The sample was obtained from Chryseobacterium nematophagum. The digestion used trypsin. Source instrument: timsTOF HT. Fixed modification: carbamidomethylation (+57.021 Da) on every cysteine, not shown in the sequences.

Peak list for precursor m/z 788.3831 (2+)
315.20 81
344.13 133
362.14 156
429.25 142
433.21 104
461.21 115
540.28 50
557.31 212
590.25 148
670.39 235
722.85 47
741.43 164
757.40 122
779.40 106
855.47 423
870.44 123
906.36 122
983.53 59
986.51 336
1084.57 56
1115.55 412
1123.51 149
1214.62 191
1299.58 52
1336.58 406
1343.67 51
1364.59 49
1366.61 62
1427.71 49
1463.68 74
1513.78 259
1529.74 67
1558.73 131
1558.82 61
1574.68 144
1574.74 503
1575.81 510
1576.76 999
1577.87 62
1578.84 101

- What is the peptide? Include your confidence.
  MTEVEMNAIQNPAK
Chance of being right: 0.99
Could also be: none close

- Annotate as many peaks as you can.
  y3	315.20
y4	429.25
y5	557.31
y6	670.39
y7	741.43
y8	855.47
y9	986.51
y10	1115.55
y11	1214.62
y12	1343.67
b3	362.14
b4	461.21
b5	590.25
y5-NH3	540.28
b3-H2O	344.13
a4	433.21

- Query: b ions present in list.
  b3, b4 and b5.